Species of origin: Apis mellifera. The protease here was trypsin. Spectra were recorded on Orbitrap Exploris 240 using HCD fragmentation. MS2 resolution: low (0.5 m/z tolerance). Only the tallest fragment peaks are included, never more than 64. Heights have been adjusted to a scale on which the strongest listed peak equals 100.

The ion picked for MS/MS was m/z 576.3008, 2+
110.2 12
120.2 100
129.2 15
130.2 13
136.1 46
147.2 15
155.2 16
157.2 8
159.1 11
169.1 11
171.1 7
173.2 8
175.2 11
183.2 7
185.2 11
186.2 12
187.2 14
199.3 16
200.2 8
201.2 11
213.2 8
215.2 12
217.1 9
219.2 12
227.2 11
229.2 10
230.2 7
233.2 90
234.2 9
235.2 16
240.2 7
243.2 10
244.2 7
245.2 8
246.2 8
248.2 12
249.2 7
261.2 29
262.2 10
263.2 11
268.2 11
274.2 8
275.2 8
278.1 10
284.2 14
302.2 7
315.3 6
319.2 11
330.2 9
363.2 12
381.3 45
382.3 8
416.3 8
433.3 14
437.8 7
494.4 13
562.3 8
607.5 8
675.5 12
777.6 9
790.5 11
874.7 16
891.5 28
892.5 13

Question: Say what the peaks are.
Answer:
147.2  y1 +K
248.2  y2 +T
319.2  y3 +A
433.3  y4 +N
562.3  y5 +E
675.5  y6 +L
790.5  y7 +D
891.5  y8 +T
261.2  b2 +FL
129.2  y1-H2O
302.2  y3-NH3
416.3  y4-NH3
243.2  b2-H2O
233.2  a2
892.5  y8 isotope

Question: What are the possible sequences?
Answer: {"FLTDLENATK": "99%"}

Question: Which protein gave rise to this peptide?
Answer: NADH dehydrogenase [ubiquinone] 1 alpha subcomplex subunit 10, mitochondrial (413340, A0A7M7R8F1), residues 258 to 267.

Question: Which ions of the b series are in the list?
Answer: b2.